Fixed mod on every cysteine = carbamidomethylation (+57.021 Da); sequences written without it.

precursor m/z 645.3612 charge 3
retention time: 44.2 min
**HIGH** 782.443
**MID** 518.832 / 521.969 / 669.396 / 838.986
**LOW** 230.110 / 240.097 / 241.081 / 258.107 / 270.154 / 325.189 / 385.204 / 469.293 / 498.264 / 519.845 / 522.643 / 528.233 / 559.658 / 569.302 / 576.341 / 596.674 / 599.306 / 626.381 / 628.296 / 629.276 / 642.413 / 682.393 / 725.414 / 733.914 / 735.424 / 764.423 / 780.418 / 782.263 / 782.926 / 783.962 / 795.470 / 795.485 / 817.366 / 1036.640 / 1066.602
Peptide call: EQIPESVDVK[Methyl]IIAPPER
Estimated confidence: probable
Matched intensity: 68%
Bonds covered: 11 of 16
Organism: Candidatus Lokiarchaeum
Measured neutral mass: 1933.062 Da
Residues whose order the peaks leave open: E1-Q2, S6-V7, P14-R17
What each peak is: a2 (230.110) | b2-H2O (240.097) | b2-NH3 (241.081) | b2 (258.107) | y8²⁺ (469.293) | y4 (498.264) | y9²⁺ (518.832) | y15³⁺ (559.658) | y5 (569.302) | y10²⁺ (576.341) | y12²⁺ (669.396) | y6 (682.393) | y13-NH3²⁺ (725.414) | y13²⁺ (733.914) | y14²⁺ (782.443) | y7 (795.470) | y15²⁺ (838.986) | y9 (1036.640)

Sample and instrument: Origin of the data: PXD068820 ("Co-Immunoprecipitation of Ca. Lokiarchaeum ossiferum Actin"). The sample was obtained from Candidatus Lokiarchaeum ossiferum. Sample details: material: formaldehyde-crosslinked cell lysate; treatment: anti-Lokiactin antibody pull-down; extract: immunoprecipitation, on-bead digest. The proteins underwent trypsin digestion. The mass spectrometer used for acquisition was timsTOF HT.